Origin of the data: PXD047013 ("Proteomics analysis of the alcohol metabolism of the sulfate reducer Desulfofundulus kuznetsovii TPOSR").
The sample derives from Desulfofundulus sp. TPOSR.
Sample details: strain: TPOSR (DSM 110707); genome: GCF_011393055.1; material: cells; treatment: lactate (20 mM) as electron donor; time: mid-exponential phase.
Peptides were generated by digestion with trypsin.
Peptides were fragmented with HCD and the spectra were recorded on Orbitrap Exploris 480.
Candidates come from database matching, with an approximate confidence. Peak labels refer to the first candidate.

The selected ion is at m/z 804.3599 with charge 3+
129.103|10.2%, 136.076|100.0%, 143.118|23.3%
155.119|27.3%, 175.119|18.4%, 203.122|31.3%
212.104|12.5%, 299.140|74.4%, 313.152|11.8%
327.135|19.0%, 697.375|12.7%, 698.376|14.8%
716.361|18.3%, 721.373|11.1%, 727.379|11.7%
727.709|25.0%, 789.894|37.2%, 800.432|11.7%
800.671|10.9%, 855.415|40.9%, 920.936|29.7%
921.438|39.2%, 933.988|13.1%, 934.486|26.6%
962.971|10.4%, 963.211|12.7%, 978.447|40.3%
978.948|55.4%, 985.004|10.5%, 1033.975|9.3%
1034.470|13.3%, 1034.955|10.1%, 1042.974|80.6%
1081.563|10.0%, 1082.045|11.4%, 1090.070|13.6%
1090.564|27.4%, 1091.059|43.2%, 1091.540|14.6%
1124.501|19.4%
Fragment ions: y1 +R = 175.119, y11²⁺ = 716.361, y12²⁺ +F = 789.894, y13²⁺ +M = 855.415, y14²⁺ +M = 920.936, y15²⁺ +D = 978.447, y16²⁺ +E = 1042.974, y17²⁺ +Y = 1124.501, b2 +YY = 327.135, y16-H2O²⁺ = 1033.975, y16-NH3²⁺ = 1034.470, a2 = 299.140, imm(Y) = 136.076, y14²⁺ M+1 = 921.438, y15²⁺ M+1 = 978.948
Peptide call: YYEDMMFYTGEYRPYQVR 0.90
Molecular formula: C111H151N25O32S2
Calculated mass: 2410.0398 Da
Mass error: +7.5 ppm
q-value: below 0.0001
Protein: Outer membrane efflux protein (SAMN02745219_02158, A0A1M6HZX0)
Residues: 239-256
Measured neutral mass: 2410.058 Da